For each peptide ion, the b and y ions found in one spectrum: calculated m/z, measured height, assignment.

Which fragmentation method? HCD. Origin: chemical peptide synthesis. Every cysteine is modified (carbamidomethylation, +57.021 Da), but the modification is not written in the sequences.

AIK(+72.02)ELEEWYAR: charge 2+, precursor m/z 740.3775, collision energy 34
175.119 25 y(1)
185.128 14 b(2)
246.156 14 y(2)
385.245 30 b(3)
409.219 19 y(3)
514.287 11 b(4)
595.299 34 y(4)
627.371 2 b(5)
648.317 4 y(9)++
653.322 1 b(10)++
724.341 38 y(5)
853.384 60 y(6)
966.468 91 y(7)
1095.510 100 y(8)
1295.627 63 y(9)

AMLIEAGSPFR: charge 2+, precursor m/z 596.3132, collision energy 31
175.119 14 y(1)
203.085 93 b(2)
282.150 1 y(5)++
316.169 58 b(3)
322.187 1 y(2)
382.190 1 y(7)++
419.240 10 y(3)
429.253 3 b(4)
438.732 1 y(8)++
495.274 1 y(9)++
506.272 11 y(4)
558.296 3 b(5)
563.294 47 y(5)
629.333 1 b(6)
634.331 57 y(6)
686.354 1 b(7)
763.373 100 y(7)
876.457 57 y(8)
989.541 25 y(9)

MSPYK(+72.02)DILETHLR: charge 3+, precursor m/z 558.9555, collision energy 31
175.119 100 y(1)
219.080 42 b(2)
263.658 8 y(4)++
288.203 31 y(2)
328.180 10 y(5)++
384.722 16 y(6)++
425.262 30 y(3)
441.264 18 y(7)++
454.215 3 b(7)++
498.777 16 y(8)++
526.310 73 y(4)
575.278 9 b(9)++
598.835 40 y(9)++
655.352 80 y(5)
680.367 26 y(10)++
694.332 8 b(11)++
728.893 75 y(11)++
768.436 51 y(6)
772.409 13 y(12)++
794.339 1 b(6)
881.520 35 y(7)
907.423 4 b(7)
996.547 33 y(8)
1196.663 28 y(9)
1359.727 3 y(10)

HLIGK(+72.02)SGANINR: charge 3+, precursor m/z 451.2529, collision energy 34
175.119 60 y(1)
251.150 100 b(2)
289.162 32 y(2)
311.190 3 b(5)++
354.706 7 b(6)++
364.234 28 b(3)
383.216 7 b(7)++
402.246 36 y(3)
421.256 15 b(4)
516.289 83 y(4)
587.326 39 y(5)
621.372 20 b(5)
644.347 57 y(6)
708.404 3 b(6)
731.379 60 y(7)
765.425 13 b(7)
836.462 5 b(8)
950.505 4 b(9)

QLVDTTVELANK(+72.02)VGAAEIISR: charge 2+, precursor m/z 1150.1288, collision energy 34
175.119 48 y(1)
242.150 37 b(2)
262.151 23 y(2)
341.218 25 b(3)
375.235 22 y(3)
456.245 11 b(4)
488.319 27 y(4)
617.362 13 y(5)
658.341 7 b(6)
688.399 17 y(6)
759.436 13 y(7)
816.457 100 y(8)
915.526 54 y(9)
1115.642 29 y(10)
1229.685 63 y(11)
1300.722 86 y(12)
1413.806 64 y(13)
1542.849 75 y(14)
1641.917 25 y(15)
1742.965 18 y(16)
1844.012 10 y(17)
1959.039 13 y(18)

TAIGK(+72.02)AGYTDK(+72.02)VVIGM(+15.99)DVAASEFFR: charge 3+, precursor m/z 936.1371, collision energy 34
173.092 15 b(2)
175.119 30 y(1)
235.132 1 y(3)++
272.160 3 b(5)++
286.176 5 b(3)
322.187 7 y(2)
343.198 4 b(4)
414.206 2 y(7)++
469.256 20 y(3)
543.314 12 b(5)
598.298 13 y(4)
614.351 15 b(6)
625.817 7 b(11)++
671.372 6 b(7)
675.351 3 b(12)++
685.330 40 y(5)
756.367 56 y(6)
827.405 100 y(7)
834.436 13 b(8)
926.473 54 y(8)
935.483 40 b(9)
936.464 27 y(16)++
1041.500 44 y(9)
1050.510 16 b(10)
1068.520 20 y(18)++
1188.535 10 y(10)
1232.607 13 y(21)++
1245.557 54 y(11)
1250.626 25 b(11)
1317.660 4 y(23)++
1349.695 13 b(12)
1358.641 27 y(12)
1448.763 6 b(13)
1457.709 15 y(13)

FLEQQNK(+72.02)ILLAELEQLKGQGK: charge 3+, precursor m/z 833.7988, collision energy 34
147.113 33 y(1)
204.134 40 y(2)
261.160 79 b(2)
389.214 63 y(4)
390.202 10 b(3)
444.251 9 y(8)++
480.743 30 b(7)++
500.793 17 y(9)++
517.309 45 y(5)
518.261 16 b(4)
593.827 10 b(9)++
600.833 27 y(11)++
630.393 24 y(6)
657.375 21 y(12)++
713.917 28 y(13)++
758.452 14 y(7)
770.459 21 y(14)++
887.495 46 y(8)
960.479 25 b(7)
991.568 21 y(17)++
1000.579 55 y(9)
1073.563 13 b(8)
1129.621 63 y(10)
1176.660 11 y(20)++
1186.647 11 b(9)
1200.658 100 y(11)
1313.742 71 y(12)
1426.826 44 y(13)
1539.911 29 y(14)

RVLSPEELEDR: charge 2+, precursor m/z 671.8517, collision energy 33
175.119 100 y(1)
256.177 4 b(2)
290.146 55 y(2)
369.261 6 b(3)
406.219 3 b(7)++
419.188 3 y(3)
444.209 7 y(7)++
456.293 9 b(4)
532.273 15 y(4)
661.315 19 y(5)
682.388 21 b(6)
811.431 43 b(7)
887.411 18 y(7)
924.515 10 b(8)
974.443 10 y(8)
1053.557 39 b(9)
1087.527 22 y(9)
1168.584 56 b(10)
1186.595 29 y(10)

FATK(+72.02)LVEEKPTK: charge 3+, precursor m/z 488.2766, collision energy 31
147.113 100 y(1)
219.113 88 b(2)
237.158 3 y(4)++
248.160 13 y(2)
260.642 1 b(4)++
301.679 7 y(5)++
317.184 6 b(5)++
345.213 85 y(3)
366.200 16 y(6)++
415.735 19 y(7)++
431.239 2 b(7)++
472.277 23 y(8)++
473.308 38 y(4)
520.277 19 b(4)
572.335 51 y(9)++
602.351 46 y(5)
608.335 1 b(10)++
622.858 90 y(10)++
633.361 15 b(5)
658.377 56 y(11)++
731.393 71 y(6)
830.462 82 y(7)
943.546 79 y(8)
1143.662 4 y(9)